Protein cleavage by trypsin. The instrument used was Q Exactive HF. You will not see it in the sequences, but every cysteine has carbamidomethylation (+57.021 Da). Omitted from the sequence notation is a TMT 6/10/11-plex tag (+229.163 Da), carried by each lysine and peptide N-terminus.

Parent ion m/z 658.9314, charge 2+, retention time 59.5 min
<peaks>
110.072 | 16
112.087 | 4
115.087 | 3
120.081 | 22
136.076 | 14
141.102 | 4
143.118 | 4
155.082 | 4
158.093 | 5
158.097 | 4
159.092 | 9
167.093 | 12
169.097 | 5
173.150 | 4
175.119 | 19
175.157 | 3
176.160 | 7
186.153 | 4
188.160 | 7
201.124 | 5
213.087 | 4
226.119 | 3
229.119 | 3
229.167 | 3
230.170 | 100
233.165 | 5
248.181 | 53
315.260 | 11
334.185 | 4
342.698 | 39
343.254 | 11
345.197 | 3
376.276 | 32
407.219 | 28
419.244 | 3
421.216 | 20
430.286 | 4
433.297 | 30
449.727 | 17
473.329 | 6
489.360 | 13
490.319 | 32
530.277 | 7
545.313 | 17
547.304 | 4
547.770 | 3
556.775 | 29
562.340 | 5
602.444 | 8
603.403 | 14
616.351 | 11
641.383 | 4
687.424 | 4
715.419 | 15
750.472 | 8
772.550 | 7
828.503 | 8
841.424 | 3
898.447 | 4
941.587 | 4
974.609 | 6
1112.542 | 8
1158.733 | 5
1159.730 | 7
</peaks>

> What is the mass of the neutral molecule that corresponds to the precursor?
The calculation (m/z − 1.00728) × 2 returns 1315.848 Da.

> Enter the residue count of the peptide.
8 residues in total.

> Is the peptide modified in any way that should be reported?
No, none to report.

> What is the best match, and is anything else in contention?
ISDAVILK
Match probability: 99%

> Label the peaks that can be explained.
230.17 is whole tag; 376.28 is y1; 545.31 is b3; 715.42 is b5; 489.36 is y2; 616.35 is b4; 343.25 is b1; 315.26 is a1; 602.44 is y3; 828.50 is b6; 772.55 is y5; 974.61 is y7; 430.29 is b2; 687.42 is a5; 941.59 is b7

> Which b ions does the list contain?
b1, b2, b3, b4, b5, b6 and b7.

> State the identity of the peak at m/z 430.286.
m/z: 430.286 | Ion: b2 | Description: the first 2 residues (IS), charge 1+

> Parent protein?
DUF1257 domain-containing protein (Synpcc7942_0418, Q31R69), residues 11 to 18.